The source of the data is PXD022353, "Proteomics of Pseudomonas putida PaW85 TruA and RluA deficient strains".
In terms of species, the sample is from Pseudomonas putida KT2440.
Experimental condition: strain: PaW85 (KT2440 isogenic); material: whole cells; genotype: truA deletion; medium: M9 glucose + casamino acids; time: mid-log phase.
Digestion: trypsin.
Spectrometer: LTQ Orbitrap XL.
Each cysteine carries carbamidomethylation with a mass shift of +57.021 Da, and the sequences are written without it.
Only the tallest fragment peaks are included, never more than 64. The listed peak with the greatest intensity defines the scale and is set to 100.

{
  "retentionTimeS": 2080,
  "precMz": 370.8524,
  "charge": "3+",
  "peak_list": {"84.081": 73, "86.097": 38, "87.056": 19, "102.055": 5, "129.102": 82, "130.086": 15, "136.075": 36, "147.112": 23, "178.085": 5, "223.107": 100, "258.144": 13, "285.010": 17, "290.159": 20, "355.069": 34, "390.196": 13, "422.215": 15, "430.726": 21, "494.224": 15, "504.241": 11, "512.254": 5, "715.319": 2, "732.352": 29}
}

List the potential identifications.
SYKDLNNEK
Assignment confidence: confident
Competing matches: n/a

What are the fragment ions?
84.081	immonium K-NH3
86.097	immonium L/I
87.056	immonium N
102.055	immonium E
129.102	y1-H2O+
130.086	y1-NH3+
136.075	immonium Y
147.112	y1+
223.107	a2+
258.144	y2-H2O+
390.196	y3+
422.215	y7-NH3++
430.726	y7++
494.224	b4+
504.241	y4+
512.254	y8++
715.319	y6-NH3+
732.352	y6+

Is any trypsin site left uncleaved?
The number of missed sites is 1: after K3.